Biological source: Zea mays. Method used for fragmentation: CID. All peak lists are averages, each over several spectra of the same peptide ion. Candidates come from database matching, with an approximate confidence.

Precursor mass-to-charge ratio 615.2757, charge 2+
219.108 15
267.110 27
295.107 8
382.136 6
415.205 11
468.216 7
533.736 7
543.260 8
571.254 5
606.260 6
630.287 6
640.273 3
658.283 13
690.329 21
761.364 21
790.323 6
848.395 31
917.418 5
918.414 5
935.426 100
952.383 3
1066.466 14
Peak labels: internal AF at 219.11; a2+ at 267.11; b2+ at 295.11; b3+ at 382.14; y3+ at 415.21; y8++ at 468.22; y9++ at 533.74; y4+ at 543.26; precursor-H2O++ at 606.26; y5+ at 690.33; y6+ at 761.36; y7+ at 848.40; y8-H2O+ at 917.42; y8-H2O+ 13C at 918.41; y8+ at 935.43; b8+ at 952.38; y9+ at 1066.47
Proposed sequence: YMSSAFQHMK, 99%
Mods: none; Molecular formula: C54H80N14O15S2; Calculated monoisotopic mass: 1228.5369 Da; Intensity explained: 90%; Backbone bonds with an ion: 8 of 9; Order taken from the database: M9-K10